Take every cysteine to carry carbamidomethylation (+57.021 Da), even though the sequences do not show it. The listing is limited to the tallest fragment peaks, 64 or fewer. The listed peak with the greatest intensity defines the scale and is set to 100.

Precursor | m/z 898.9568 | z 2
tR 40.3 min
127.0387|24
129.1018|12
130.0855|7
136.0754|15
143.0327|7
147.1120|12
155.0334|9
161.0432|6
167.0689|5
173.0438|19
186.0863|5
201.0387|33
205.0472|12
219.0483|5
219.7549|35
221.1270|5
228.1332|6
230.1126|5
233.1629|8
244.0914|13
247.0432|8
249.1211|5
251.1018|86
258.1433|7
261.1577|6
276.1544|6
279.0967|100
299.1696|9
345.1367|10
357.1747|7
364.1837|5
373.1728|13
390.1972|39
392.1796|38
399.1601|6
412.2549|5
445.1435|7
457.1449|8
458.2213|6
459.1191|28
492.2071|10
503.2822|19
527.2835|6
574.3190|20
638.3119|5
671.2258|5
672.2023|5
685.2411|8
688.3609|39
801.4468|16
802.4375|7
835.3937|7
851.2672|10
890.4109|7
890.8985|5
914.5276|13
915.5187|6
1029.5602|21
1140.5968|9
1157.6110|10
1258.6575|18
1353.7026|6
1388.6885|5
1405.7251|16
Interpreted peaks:
- 147.1120: y1 +K
- 276.1544: y2 +E
- 390.1972: y3 +N
- 503.2822: y4 +I
- 574.3190: y5 +A
- 688.3609: y6 +N
- 801.4468: y7 +I
- 914.5276: y8 +L
- 1029.5602: y9 +D
- 1157.6110: y10 +Q
- 1258.6575: y11 +T
- 1405.7251: y12 +F
- 279.0967: b2 +DY
- 392.1796: b3 +I
- 129.1018: y1-H2O
- 130.0855: y1-NH3
- 258.1433: y2-H2O
- 373.1728: y3-NH3
- 1140.5968: y10-NH3
- 1388.6885: y12-NH3
- 251.1018: a2
- 364.1837: a3
- 186.0863: int NA
- 221.1270: int FT-CO
- 228.1332: int IN
- 230.1126: int TQ
- 233.1629: int IF-CO
- 244.0914: int QD
- 249.1211: int FT
- 261.1577: int IF
- 299.1696: int INA
- 345.1367: int TQD
- 357.1747: int QDL
- 412.2549: int LINA
- 458.2213: int TQDL
- 492.2071: int FTQD
- 136.0754: Y immonium
Plausible peptides:
- DYIFTQDLINAINEK 99%
Monoisotopic mass: 1795.8992 Da; Mass error: -0.1 ppm; Intensity explained: 68%; Backbone bonds with an ion: 13 of 14; Observed mass: 1795.899 Da; Residues whose order the peaks leave open: D1-Y2

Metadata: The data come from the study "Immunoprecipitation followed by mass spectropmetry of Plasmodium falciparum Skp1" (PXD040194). The sample is from Plasmodium falciparum 3D7. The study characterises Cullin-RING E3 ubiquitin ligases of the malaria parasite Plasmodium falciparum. The peptides come from proteins digested with trypsin. Instrument: Q Exactive HF, HCD.